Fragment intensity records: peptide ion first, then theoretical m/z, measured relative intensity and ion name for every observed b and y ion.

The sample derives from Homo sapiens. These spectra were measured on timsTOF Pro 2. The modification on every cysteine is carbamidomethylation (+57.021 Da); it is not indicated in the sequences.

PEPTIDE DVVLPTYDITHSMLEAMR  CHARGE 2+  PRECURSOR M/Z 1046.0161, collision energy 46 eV
BEGIN PEAKS
314.171 [100] (b3+),
427.255 [82] (b4+),
306.159 [64] (y2+),
619.323 [58] (y5+),
1664.777 [54] (y14+),
750.364 [48] (y6+),
1075.502 [48] (y9+),
1341.668 [44] (b12+),
837.396 [36] (y7+),
506.239 [33] (y4+),
974.455 [27] (y8+),
377.197 [24] (y3+),
1303.613 [24] (y11+),
1567.724 [15] (y13+),
1466.677 [13] (y12+),
1188.586 [12] (y10+),
1254.636 [11] (b11+)
END PEAKS

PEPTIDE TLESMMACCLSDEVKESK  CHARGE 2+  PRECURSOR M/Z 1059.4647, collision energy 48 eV
BEGIN PEAKS
431.214 [100] (b4+),
562.254 [69] (b5+),
1034.536 [68] (y9+),
215.139 [51] (b2+),
363.187 [51] (y3+),
1354.598 [51] (y11+),
590.351 [39] (y5+),
1399.536 [38] (b12+),
491.282 [36] (y4+),
344.182 [31] (b3+),
693.295 [31] (b6+),
1194.567 [30] (y10+),
1425.635 [27] (y12+),
921.452 [14] (y8+),
1528.579 [14] (b13+),
1687.716 [14] (y14+),
719.393 [13] (y6+)
END PEAKS

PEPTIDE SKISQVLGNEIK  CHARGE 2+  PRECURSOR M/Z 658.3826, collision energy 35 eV
BEGIN PEAKS
1100.631 [100] (y10+),
987.547 [86] (y9+),
329.218 [61] (b3+),
560.304 [57] (y5+),
544.309 [52] (b5+),
643.377 [49] (b6+),
900.515 [48] (y8+),
772.456 [36] (y7+),
1056.568 [25] (b10+),
673.388 [23] (y6+),
216.134 [22] (b2+),
416.250 [11] (b4+),
503.282 [10] (y4+)
END PEAKS

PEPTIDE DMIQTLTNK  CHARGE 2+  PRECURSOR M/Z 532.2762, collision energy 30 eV
BEGIN PEAKS
360.159 [100] (b3+),
362.203 [70] (y3+),
704.394 [63] (y6+),
576.335 [45] (y5+),
475.287 [42] (y4+),
917.440 [41] (b8+),
247.075 [30] (b2+),
261.156 [10] (y2+)
END PEAKS

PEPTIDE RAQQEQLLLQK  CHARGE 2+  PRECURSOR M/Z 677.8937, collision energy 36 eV
BEGIN PEAKS
1080.616 [100] (b9+),
854.448 [98] (b7+),
275.171 [97] (y2+),
967.532 [89] (b8+),
388.255 [87] (y3+),
484.263 [84] (b4+),
741.364 [75] (b6+),
871.525 [51] (y7+),
1208.675 [34] (b10+),
356.204 [32] (b3+),
613.305 [30] (b5+),
614.424 [18] (y5+),
1198.679 [11] (y10+),
501.340 [10] (y4+),
742.482 [9] (y6+)
END PEAKS

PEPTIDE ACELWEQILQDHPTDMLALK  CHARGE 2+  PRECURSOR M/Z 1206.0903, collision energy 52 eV
BEGIN PEAKS
1268.630 [100] (y11+),
575.359 [37] (y5+),
1143.550 [37] (b9+),
474.202 [18] (b4+),
331.234 [17] (y3+)
END PEAKS

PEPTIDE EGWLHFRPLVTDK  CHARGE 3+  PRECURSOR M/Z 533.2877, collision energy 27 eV
BEGIN PEAKS
556.814 [100] (y9++),
488.285 [85] (y8++),
262.140 [80] (y2+),
975.562 [64] (y8+),
373.151 [61] (b3+),
672.393 [48] (y6+),
363.187 [40] (y3+),
414.751 [33] (y7++),
613.356 [33] (y10++),
706.396 [28] (y11++),
1112.621 [22] (y9+),
668.862 [14] (b11++),
463.735 [13] (b7++)
END PEAKS

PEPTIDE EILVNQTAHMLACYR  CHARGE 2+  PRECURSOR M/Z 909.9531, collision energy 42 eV
BEGIN PEAKS
1137.572 [100] (b10+),
1006.532 [90] (b9+),
697.388 [78] (b6+),
498.213 [70] (y3+),
243.134 [67] (b2+),
798.436 [57] (b7+),
1250.577 [52] (y10+),
1364.620 [52] (y11+),
356.218 [51] (b3+),
1021.471 [49] (y8+),
813.375 [35] (y6+),
455.286 [33] (b4+),
1463.688 [30] (y12+),
682.334 [29] (y5+),
569.329 [27] (b5+),
869.473 [27] (b8+),
950.434 [27] (y7+),
1250.656 [15] (b11+),
569.250 [14] (y4+),
1122.518 [14] (y9+),
1576.772 [13] (y13+)
END PEAKS

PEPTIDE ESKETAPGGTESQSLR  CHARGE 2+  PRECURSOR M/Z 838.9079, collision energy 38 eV
BEGIN PEAKS
575.267 [100] (b5+),
1203.596 [80] (y12+),
1102.549 [60] (y11+),
820.416 [49] (y7+),
590.326 [46] (y5+),
646.304 [43] (b6+),
1332.639 [34] (y13+),
1502.697 [33] (b15+),
474.219 [16] (b4+),
1031.512 [16] (y10+),
1087.490 [14] (b11+)
END PEAKS